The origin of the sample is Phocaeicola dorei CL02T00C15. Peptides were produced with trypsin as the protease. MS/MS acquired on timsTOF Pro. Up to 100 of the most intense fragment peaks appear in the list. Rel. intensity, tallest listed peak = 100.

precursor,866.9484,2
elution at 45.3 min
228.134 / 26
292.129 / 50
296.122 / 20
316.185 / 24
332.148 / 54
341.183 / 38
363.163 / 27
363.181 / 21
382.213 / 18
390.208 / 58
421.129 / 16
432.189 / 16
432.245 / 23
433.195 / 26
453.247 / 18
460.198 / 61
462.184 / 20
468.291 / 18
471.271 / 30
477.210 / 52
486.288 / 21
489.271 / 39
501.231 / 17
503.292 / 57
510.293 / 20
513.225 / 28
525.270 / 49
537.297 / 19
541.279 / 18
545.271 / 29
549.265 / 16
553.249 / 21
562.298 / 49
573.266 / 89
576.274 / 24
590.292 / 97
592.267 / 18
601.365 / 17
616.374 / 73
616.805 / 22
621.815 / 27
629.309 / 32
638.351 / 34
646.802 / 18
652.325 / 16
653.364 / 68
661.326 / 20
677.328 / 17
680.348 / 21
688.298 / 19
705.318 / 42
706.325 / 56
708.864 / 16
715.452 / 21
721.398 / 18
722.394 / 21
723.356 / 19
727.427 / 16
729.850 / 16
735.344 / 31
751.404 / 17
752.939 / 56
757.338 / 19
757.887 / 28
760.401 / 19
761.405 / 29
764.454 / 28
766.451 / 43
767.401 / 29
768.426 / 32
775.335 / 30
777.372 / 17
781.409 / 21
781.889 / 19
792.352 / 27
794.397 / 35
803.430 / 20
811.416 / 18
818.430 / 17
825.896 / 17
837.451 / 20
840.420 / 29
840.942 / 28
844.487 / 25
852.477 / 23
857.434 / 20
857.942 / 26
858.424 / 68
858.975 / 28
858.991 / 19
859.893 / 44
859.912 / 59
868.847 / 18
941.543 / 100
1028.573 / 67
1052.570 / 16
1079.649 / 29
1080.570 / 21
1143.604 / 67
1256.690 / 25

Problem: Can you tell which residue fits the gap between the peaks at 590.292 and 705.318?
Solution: The peaks are 115.026 apart, matching aspartate (D) with residue mass 115.027.

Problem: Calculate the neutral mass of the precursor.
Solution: It is 1731.882 Da, since (m/z − 1.00728) × 2 gives that value.

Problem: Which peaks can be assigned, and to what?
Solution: b3 at 292.13, b4 at 363.16, y3 at 390.21, y8++ at 471.27, b5 at 477.21, y4 at 503.29, a6 at 562.30, b6-NH3 at 573.27, b6 at 590.29, y5 at 616.37, a7 at 677.33, b7-NH3 at 688.30, b7 at 705.32, y6 at 715.45, b8-NH3 at 775.34, b8 at 792.35, y14-NH3++ at 794.40, y7 at 844.49, precursor-H2O++ at 857.94, precursor-NH3++ at 858.42, y8 at 941.54, y9 at 1028.57, y10 at 1143.60, y11 at 1256.69

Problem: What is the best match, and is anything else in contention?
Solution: AGYANLDSPEVLINTR
Estimated confidence: near certain, 99%

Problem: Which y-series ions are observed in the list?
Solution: y3, y4, y5, y6, y7, y8, y9, y10 and y11.

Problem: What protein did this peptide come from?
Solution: RagB/SusD family nutrient uptake outer membrane protein (QNN11_20065, A0AA95HN50), residues 321 to 336 (other genes whose proteins hold it: 4).